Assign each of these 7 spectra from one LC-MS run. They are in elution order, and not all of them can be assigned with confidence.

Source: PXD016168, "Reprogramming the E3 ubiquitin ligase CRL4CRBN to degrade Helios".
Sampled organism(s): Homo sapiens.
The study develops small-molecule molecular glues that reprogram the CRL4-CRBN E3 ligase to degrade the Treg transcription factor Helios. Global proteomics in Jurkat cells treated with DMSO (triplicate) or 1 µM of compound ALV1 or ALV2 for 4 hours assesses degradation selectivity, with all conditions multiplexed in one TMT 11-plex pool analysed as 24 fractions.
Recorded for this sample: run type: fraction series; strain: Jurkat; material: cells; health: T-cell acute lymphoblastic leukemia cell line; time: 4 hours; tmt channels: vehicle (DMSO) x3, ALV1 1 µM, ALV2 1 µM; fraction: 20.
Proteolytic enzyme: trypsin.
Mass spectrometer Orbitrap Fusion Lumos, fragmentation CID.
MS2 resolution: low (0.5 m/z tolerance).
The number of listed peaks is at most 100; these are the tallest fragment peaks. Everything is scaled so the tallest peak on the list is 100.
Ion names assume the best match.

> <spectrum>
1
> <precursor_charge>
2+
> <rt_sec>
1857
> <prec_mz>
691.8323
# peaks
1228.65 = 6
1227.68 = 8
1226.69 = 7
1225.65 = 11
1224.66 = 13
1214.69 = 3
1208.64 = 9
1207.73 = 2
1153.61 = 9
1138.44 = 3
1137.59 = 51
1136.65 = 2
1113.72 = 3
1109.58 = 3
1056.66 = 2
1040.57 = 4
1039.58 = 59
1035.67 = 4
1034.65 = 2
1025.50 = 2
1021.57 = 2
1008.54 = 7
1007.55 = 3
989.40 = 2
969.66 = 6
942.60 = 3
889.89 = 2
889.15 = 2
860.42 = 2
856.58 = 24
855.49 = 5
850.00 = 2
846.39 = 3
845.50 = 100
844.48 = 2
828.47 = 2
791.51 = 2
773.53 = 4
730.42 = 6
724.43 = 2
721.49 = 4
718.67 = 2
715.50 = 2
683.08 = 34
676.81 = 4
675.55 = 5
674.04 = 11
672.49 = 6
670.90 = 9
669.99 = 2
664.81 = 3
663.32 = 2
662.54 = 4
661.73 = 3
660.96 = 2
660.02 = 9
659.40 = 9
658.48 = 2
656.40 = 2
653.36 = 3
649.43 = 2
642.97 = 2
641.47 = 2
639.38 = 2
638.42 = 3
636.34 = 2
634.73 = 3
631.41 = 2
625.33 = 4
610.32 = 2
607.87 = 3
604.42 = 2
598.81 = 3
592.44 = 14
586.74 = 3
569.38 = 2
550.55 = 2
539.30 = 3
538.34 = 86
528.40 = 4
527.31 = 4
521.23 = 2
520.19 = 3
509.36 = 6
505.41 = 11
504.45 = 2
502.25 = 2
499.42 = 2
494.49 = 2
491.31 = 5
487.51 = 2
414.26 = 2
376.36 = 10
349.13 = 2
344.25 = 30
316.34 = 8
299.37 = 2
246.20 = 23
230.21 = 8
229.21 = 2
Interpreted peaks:
229.21	y_2-NH3
246.20	y_2
316.34	a_1
344.25	b_1
528.40	b_3
538.34	y_4
539.30	y_4 iso1
653.36	y_5
659.40	b_4
683.08	precursor-H2O 2+
724.43	y_6
730.42	b_5
845.50	b_6
846.39	b_6 iso1
855.49	y_7
942.60	y_8
1008.54	b_7
1039.58	y_9
1040.57	y_9 iso1
1109.58	a_8
1137.59	b_8
1138.44	b_8 iso1
1208.64	b_9
First choice: [+229.1629]-NPSMADYEAR
Match probability: 99%
Error: +0.1 ppm
Share of listed intensity explained: 59%
Bonds covered: 9 of 9
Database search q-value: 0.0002
Source protein: E3 ubiquitin-protein ligase XIAP (XIAP, P98170)
Location: 259-268
Species: Homo sapiens

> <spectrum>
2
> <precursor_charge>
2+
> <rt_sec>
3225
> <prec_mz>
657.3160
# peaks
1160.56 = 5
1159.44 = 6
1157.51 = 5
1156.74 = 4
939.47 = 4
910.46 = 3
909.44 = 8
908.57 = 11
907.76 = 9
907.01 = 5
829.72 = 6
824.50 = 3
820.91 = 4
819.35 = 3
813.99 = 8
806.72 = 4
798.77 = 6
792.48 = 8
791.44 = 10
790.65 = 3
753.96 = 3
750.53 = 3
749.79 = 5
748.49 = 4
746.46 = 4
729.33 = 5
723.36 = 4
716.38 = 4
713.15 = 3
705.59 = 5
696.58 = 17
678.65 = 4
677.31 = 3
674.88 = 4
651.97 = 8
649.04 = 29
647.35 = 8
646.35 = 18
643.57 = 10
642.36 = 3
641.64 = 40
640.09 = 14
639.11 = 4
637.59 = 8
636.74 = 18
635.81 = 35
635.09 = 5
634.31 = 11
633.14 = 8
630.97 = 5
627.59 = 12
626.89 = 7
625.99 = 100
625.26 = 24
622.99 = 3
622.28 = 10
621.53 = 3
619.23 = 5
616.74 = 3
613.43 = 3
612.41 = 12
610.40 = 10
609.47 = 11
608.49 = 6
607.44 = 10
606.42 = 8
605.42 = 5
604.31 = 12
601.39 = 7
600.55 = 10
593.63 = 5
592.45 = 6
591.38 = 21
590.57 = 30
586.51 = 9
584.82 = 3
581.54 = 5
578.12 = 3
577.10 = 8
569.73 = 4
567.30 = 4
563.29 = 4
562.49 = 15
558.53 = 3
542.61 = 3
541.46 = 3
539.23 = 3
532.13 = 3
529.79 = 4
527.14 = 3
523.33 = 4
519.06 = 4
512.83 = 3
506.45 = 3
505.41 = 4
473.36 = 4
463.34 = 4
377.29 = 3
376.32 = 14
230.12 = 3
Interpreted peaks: none
First choice: unidentified

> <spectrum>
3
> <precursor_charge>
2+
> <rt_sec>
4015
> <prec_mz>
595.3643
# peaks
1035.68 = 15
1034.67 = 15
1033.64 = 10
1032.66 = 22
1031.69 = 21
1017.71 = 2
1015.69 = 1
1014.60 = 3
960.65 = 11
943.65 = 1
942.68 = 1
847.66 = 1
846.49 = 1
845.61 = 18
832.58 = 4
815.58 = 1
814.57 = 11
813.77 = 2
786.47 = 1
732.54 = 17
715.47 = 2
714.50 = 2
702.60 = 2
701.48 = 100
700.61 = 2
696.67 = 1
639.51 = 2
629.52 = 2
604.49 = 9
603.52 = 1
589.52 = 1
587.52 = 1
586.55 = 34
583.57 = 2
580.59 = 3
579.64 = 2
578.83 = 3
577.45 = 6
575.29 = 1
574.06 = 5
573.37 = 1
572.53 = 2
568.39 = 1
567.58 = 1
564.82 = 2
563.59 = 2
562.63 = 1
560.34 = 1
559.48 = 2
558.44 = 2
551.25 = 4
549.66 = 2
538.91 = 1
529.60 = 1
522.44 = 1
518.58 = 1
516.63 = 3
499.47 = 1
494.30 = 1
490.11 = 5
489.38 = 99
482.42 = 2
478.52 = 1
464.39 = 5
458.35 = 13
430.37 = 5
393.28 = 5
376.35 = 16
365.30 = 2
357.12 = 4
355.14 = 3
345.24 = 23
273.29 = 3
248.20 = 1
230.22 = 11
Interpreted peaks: none
First choice: no peptide assigned

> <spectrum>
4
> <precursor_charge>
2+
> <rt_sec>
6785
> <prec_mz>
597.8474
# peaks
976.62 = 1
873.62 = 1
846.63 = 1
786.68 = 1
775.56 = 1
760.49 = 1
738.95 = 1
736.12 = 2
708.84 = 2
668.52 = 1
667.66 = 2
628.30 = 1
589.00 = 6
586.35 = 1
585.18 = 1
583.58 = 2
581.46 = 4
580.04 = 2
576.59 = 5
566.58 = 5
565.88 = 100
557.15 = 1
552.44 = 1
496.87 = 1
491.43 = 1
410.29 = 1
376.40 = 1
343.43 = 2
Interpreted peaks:
589.00	precursor-H2O 2+
First choice: [+229.1629]-AALQFLM[+15.9949]R
Match probability: 35%

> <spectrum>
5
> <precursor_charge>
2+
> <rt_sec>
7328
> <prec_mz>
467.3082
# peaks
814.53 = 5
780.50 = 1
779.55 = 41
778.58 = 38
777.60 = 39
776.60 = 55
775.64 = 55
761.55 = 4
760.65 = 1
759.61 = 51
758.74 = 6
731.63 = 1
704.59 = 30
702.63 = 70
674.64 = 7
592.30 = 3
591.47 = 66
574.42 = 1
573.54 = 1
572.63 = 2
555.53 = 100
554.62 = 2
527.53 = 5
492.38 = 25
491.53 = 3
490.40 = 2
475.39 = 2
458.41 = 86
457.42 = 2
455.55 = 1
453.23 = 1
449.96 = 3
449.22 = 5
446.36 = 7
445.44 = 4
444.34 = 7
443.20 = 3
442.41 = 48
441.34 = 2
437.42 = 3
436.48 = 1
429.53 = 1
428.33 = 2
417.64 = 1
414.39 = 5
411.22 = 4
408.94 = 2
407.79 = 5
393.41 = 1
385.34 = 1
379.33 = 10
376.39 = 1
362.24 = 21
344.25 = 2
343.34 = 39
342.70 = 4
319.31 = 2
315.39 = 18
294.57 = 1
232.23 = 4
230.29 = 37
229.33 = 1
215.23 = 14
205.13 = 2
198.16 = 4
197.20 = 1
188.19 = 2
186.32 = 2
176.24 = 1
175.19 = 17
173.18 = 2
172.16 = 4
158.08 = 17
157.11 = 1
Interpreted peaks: none
First choice: unassigned

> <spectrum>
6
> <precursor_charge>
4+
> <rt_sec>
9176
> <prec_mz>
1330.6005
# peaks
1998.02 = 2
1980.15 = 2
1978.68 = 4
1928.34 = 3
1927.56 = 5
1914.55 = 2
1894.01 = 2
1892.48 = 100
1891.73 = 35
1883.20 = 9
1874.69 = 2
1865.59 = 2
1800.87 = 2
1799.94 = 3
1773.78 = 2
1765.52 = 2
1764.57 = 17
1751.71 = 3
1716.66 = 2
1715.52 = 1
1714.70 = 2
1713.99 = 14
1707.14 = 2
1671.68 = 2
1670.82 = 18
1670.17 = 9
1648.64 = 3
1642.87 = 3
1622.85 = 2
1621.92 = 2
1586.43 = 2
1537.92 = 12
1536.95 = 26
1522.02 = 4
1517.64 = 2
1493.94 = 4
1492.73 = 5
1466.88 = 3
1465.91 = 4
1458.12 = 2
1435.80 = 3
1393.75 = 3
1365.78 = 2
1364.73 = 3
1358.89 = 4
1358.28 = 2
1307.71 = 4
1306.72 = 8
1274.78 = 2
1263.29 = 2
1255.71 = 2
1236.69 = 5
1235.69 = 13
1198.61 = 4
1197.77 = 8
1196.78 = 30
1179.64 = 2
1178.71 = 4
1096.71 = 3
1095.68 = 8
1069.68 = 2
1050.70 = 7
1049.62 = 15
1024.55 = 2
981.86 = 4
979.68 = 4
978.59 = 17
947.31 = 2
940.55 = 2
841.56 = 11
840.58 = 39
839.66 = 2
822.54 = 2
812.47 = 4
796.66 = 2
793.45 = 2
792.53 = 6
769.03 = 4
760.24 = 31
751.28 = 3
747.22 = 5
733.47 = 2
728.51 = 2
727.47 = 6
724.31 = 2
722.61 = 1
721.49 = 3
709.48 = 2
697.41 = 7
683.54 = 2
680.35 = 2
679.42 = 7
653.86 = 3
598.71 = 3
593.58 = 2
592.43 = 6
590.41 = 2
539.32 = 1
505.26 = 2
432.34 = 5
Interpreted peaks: none
First choice: unassigned

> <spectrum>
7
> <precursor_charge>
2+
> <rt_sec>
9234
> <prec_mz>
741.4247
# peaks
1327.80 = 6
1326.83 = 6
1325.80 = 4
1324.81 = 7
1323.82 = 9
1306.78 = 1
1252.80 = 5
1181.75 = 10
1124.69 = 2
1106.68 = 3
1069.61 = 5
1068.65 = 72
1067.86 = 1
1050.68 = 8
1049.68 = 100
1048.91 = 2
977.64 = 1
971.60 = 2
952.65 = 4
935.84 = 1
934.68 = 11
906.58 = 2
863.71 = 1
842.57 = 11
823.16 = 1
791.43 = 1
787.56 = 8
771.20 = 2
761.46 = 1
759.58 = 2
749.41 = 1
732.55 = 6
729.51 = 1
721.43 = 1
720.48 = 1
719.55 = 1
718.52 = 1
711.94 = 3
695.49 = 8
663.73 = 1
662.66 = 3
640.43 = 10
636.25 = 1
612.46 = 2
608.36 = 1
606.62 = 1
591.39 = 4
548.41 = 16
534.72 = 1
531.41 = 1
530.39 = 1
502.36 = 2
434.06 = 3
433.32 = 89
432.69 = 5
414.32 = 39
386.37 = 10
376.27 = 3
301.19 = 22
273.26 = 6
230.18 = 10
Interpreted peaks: none
First choice: unassigned